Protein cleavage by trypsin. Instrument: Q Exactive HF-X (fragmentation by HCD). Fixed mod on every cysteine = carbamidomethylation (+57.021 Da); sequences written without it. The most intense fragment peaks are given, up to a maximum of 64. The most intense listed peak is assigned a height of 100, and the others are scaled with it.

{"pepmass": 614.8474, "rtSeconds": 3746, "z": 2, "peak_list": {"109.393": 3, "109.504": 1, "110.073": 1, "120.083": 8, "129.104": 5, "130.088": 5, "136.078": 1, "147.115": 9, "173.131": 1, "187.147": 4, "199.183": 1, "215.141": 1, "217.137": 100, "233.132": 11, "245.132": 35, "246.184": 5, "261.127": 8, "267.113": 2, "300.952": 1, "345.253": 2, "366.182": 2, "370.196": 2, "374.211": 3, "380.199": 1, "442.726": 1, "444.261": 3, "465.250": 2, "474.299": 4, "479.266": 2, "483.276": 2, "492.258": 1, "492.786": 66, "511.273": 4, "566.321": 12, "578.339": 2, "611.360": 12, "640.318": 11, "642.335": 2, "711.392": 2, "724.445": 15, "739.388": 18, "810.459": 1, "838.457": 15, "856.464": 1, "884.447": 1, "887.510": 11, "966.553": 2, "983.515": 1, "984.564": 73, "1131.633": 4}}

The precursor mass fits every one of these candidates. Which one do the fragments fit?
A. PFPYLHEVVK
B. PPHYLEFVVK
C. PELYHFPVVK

Answer: A
b and y ions that find a matching peak: 17 for A, 9 for B and 10 for C.

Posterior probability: 99%
What each peak is: 147.115: y1+ | 246.184: y2+ | 345.253: y3+ | 474.299: y4+ | 611.360: y5+ | 724.445: y6+ | 887.510: y7+ | 444.261: y7++ | 984.564: y8+ | 492.786: y8++ | 1131.633: y9+ | 566.321: y9++ | 245.132: b2+ | 884.447: b7+ | 442.726: b7++ | 983.515: b8+ | 492.258: b8++ | 129.104: y1-H2O+ | 130.088: y1-NH3+ | 966.553: y8-H2O+ | 217.137: a2+ | 233.132: internal PY-CO | 261.127: internal PY | 267.113: internal HE | 366.182: internal HEV | 374.211: internal PYL | 380.199: internal LHE | 465.250: internal HEVV | 479.266: internal LHEV | 511.273: internal PYLH | 640.318: internal PYLHE | 739.388: internal PYLHEV | 110.073: Imm-H | 120.083: Imm-F | 136.078: Imm-Y